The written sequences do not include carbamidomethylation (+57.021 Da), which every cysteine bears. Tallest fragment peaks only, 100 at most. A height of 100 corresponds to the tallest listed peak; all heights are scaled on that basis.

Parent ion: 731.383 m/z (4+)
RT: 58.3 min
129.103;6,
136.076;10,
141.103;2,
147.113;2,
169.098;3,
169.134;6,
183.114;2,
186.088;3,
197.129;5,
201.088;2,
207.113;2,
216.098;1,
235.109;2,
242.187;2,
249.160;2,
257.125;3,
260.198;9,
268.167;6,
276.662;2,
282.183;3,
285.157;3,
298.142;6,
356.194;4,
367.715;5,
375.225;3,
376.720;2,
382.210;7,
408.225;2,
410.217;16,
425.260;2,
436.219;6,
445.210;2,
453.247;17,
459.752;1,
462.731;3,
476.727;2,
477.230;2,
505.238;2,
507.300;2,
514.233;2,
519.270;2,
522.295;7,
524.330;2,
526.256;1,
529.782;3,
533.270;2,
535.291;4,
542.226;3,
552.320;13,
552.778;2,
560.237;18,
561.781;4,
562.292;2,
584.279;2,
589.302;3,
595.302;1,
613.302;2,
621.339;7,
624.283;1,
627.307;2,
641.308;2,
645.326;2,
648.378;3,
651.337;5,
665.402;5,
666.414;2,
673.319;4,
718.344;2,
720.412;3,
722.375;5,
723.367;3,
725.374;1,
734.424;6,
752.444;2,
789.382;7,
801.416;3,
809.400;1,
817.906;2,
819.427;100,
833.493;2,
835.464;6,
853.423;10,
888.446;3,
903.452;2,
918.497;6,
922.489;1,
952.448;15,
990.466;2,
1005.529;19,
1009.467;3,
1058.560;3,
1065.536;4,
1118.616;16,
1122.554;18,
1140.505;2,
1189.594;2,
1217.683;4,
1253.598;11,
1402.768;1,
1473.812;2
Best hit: LKEM[+15.9949]AEAYLGMPVANAVISVPAEFDLK
How sure: 99%
PTMs: oxidation on M4
Monoisotopic mass: 2921.4919 Da
Matched intensity: 80%
Bond coverage: 22 of 26
Protein: Heat shock 70 kDa protein 13 (HSPA13, P48723)
Observed mass: 2921.503 Da
Fragment matches: 129.103 y1-H2O; 136.076 Imm-Y; 141.103 PA-CO internal; 147.113 y1; 169.098 PA internal; 169.134 PV-CO internal; 186.088 AN internal; 197.129 PV internal; 201.088 AE internal; 207.113 AY-CO internal; 235.109 AY internal; 242.187 b2; 257.125 ANA internal; 260.198 y2; 268.167 PVA internal; 285.157 VAN internal; 298.142 PAE internal; 356.194 VANA internal; 375.225 y3; 382.210 PVAN internal; 410.217 y7^2; 445.210 PAEF internal; 453.247 PVANA internal; 459.752 y8^2; 476.727 b8^2; 477.230 b8^2 isotope; 522.295 y4; 533.270 b9^2; 552.320 PVANAV internal; 552.778 b10-H2O^2; 560.237 PAEFD internal; 561.781 b10^2; 589.302 b5; 627.307 b11^2; 651.337 y5; 673.319 PAEFDL internal; 718.344 b6; 722.375 y6; 789.382 b7; 801.416 y7-H2O; 817.906 b15^2; 819.427 y7; 835.464 y16^2; 853.423 b16^2; 888.446 b8-CH4SO; 918.497 y8; 952.448 b8; 1005.529 y9; 1058.560 y20-H2O^2; 1065.536 b9; 1118.616 y10; 1122.554 b10; 1189.594 b11-CH4SO; 1217.683 y11; 1253.598 b11; 1402.768 y13; 1473.812 y14

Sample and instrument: Taxon: Homo sapiens. Digestion of the proteins employed trypsin. Fragmentation mode: HCD.